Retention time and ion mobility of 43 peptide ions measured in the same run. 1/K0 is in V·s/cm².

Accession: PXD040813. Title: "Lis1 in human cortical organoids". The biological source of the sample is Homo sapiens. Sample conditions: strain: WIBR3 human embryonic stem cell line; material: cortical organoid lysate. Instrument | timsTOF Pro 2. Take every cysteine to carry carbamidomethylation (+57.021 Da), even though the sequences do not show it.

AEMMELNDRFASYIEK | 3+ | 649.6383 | 57.8 min | 0.859
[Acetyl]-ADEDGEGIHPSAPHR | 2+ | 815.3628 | 19.7 min | 0.975
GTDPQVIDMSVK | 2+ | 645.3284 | 39.7 min | 0.899
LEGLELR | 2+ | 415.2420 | 32.0 min | 0.750
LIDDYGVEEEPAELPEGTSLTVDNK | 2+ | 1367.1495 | 63.1 min | 1.293
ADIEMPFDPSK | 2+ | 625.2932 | 52.9 min | 0.857
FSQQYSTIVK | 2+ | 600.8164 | 30.4 min | 0.876
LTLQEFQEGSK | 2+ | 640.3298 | 40.1 min | 0.893
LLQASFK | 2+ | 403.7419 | 26.3 min | 0.711
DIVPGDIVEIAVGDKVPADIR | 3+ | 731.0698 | 80.7 min | 0.894
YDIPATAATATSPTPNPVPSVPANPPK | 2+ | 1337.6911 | 56.0 min | 1.284
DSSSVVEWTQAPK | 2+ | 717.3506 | 43.2 min | 0.958
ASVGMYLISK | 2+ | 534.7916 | 45.0 min | 0.818
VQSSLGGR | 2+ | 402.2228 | 5.3 min | 0.720
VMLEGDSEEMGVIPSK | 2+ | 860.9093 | 51.5 min | 1.028
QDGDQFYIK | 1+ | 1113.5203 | 30.6 min | 1.419
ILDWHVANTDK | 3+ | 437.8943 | 36.4 min | 0.715
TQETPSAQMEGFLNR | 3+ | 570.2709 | 49.5 min | 0.842
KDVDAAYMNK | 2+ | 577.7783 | 10.1 min | 0.858
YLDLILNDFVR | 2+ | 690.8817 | 81.8 min | 0.962
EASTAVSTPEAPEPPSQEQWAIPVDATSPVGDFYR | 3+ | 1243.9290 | 77.5 min | 1.104
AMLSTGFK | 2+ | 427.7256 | 28.0 min | 0.737
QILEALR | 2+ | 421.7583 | 33.9 min | 0.781
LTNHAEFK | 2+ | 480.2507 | 6.7 min | 0.818
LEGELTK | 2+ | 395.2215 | 10.7 min | 0.736
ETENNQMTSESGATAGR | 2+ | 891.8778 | 12.1 min | 1.013
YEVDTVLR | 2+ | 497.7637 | 36.4 min | 0.823
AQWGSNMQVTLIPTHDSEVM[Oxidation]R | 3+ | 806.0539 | 54.4 min | 0.956
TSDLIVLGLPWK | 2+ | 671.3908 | 78.4 min | 0.921
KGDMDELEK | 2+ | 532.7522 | 9.7 min | 0.847
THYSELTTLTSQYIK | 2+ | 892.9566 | 55.3 min | 1.078
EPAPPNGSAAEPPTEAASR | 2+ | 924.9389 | 25.1 min | 1.052
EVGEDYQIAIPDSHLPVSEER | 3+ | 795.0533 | 56.4 min | 0.900
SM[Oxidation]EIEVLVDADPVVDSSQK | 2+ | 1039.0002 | 62.7 min | 1.161
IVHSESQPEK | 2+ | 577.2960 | 3.8 min | 0.848
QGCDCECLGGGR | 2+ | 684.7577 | 10.6 min | 0.913
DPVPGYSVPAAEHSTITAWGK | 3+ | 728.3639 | 53.9 min | 0.851
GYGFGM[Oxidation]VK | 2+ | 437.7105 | 22.9 min | 0.757
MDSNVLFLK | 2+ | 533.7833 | 52.1 min | 0.829
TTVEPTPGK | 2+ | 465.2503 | 8.3 min | 0.767
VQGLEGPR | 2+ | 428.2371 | 13.0 min | 0.752
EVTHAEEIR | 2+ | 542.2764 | 7.9 min | 0.874
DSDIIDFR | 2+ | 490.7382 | 47.3 min | 0.793